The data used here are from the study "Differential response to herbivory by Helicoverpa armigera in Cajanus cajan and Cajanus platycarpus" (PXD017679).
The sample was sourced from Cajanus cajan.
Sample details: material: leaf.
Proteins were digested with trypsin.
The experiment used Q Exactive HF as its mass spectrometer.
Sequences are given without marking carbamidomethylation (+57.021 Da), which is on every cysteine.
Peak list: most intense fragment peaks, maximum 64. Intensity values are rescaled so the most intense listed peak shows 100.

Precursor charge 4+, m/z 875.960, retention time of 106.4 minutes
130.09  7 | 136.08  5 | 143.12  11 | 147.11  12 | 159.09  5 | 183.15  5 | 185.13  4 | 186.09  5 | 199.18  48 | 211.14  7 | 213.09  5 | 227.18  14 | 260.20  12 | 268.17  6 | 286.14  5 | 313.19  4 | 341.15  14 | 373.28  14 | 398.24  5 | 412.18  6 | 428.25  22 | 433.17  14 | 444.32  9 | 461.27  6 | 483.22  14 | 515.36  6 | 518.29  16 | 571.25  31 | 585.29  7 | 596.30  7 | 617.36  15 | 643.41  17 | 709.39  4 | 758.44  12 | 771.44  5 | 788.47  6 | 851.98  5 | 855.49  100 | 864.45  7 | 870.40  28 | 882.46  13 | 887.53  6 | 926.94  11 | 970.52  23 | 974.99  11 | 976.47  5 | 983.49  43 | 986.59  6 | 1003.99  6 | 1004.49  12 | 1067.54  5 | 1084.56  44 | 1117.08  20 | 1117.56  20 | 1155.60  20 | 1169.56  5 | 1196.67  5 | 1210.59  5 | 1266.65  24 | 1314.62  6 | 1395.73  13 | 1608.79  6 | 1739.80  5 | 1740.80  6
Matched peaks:
ion	m/z
y1	147.11
y2	260.20
y3	373.28
y4	444.32
y5	515.36
y6	643.41
y7	758.44
y8	855.49
y8 2+	428.25
y9	970.52
y10	1084.56
y11	1155.60
b2	227.18
b4	398.24
b12	1395.73
b18 2+	983.49
b21 2+	1117.08
y1-NH3	130.09
y10-NH3	1067.54
a2	199.18
int PL-CO	183.15
int LA	185.13
int AN	186.09
int PL	211.14
int DP	213.09
int PLG	268.17
int GLN(deam)	286.14
int PDQ	341.15
int PDQA	412.18
int PDQAA	483.22
int PGGPFD	571.25
int PDQAAL	596.30
Candidate: IINGLN(deam)FEDKLHPGGPFDPLGLANDPDQAALLK (60%); IIN(deam)GLNFEDKLHPGGPFDPLGLANDPDQAALLK (25%)
Localization is not certain.
From protein: Chlorophyll a-b binding protein, chloroplastic (KK1_000921, A0A151SIQ2); Location: 201-233; Neutral mass: 3499.811 Da